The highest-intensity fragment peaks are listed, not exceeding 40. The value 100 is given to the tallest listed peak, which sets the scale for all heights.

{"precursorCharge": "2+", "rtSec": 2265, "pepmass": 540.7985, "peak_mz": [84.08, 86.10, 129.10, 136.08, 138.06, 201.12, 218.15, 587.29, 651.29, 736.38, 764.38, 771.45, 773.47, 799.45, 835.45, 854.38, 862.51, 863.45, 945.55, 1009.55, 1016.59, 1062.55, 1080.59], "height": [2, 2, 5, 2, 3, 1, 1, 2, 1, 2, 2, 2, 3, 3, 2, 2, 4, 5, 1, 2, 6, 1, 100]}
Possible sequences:
1. AM[+15.9949]FERIVKA (90%)
Mods: oxidation on M2; Intensity explained: 86%; Protein match: cAMP-dependent protein kinase type II-alpha regulatory subunit (PRKAR2A, P13861); Location: 154-162; Observed mass: 1079.582 Da; Stretches of unproven order: F3-R5, K8-A9
Fragment matches:
84.08	imm(K-17)
86.10	imm(L/I)
201.12	y2-17
218.15	y2
587.29	b5-64
651.29	b5
736.38	a6
764.38	b6
799.45	b7-64
835.45	a7
862.51	y7
863.45	b7
945.55	y8-64
1009.55	y8
1080.59	precursor

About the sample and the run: In terms of species, the sample is from Homo sapiens. The peptides were measured without protease digestion. Instrument used: Orbitrap Fusion.